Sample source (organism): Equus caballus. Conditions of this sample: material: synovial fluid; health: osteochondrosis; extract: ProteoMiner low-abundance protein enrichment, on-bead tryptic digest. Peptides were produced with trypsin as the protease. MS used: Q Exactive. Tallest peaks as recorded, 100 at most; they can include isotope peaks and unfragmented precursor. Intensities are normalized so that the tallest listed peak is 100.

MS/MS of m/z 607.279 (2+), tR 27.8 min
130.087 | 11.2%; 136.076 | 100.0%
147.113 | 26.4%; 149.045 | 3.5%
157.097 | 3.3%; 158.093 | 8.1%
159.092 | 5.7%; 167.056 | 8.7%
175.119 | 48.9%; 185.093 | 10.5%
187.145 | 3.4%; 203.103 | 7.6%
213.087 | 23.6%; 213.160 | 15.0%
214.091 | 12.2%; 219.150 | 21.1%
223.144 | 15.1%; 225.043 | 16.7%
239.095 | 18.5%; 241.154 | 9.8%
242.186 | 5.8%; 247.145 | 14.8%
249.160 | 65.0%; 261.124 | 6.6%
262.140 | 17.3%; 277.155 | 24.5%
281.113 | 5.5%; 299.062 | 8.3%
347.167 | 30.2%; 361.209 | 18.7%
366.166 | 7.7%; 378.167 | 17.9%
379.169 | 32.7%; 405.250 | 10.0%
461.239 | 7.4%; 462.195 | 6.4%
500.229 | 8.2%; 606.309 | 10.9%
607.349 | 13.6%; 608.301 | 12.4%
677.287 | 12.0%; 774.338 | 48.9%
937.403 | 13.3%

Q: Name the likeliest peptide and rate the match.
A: LYYPSQDGDR
ID confidence: very high

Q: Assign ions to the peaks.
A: 136.076 = imm Y, 157.097 = int. PS-CO, 158.093 = y1-NH3, 175.119 = y1, 185.093 = int. PS, 249.160 = a2, 261.124 = int. YP, 277.155 = b2, 347.167 = y3, 462.195 = y4, 677.287 = y6, 774.338 = y7, 937.403 = y8

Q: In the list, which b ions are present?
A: b2.

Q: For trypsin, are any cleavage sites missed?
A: Missed cleavages: none.

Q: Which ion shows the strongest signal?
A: Ion: imm Y. m/z: 136.076. Corresponds to the immonium ion of tyrosine.